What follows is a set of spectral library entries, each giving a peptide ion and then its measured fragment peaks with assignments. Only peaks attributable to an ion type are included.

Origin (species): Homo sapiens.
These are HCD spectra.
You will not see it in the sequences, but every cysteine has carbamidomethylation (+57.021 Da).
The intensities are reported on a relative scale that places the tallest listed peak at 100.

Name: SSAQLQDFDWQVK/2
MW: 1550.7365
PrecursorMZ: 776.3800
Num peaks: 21
120.08 46 imm F
129.10 100 y1-18
130.09 38 y1-17
147.11 58 y1
157.06 34 b2-18
159.09 29 imm W
175.07 33 b2
228.10 56 b3-18
246.11 15 b3
246.18 15 y2
356.16 70 b4-18
356.23 16 y3-18
357.22 15 y3-17
374.17 14 b4
560.32 51 y4
675.35 13 y5
937.44 15 y7
1048.47 13 y8-17
1049.47 13 y8-17 iso1
1065.50 14 y8
1178.57 31 y9
Confidence: fairly confident, 90%

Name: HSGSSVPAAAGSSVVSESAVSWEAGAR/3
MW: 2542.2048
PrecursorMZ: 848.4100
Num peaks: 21
175.12 69 y1
225.10 27 b2
240.13 41 internal PAA
274.12 21 internal SW
326.66 28 b7^2
362.17 37 b8^2
374.21 57 y4
397.69 71 b9^2
433.21 52 b10^2
461.72 25 b11^2
527.26 19 a6
537.24 82 b6-18
555.25 100 b6
689.34 24 y6
723.34 46 b8
776.37 82 y7
794.38 44 b9
875.44 43 y8
946.47 22 y9
1033.50 31 y10
1249.58 21 y12
Confidence: confident, 99%

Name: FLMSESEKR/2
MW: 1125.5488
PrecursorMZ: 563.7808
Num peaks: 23
120.08 37 imm F
175.12 9 y1
219.08 3 internal MS
233.16 70 a2
261.16 40 b2
303.21 12 y2
359.18 1 y6-18^2
368.18 5 y6^2
392.20 2 b3
424.70 2 y7-18^2
432.26 2 y3
433.70 29 y7^2
481.24 1 y8-18^2
490.25 13 y8^2
519.29 13 y4
554.78 3 precursor-18^2
648.33 12 y5
717.35 2 y6-18
735.36 59 y6
848.39 6 y7-18
849.38 4 y7-17
866.40 100 y7
979.49 7 y8
Confidence: confident, 99%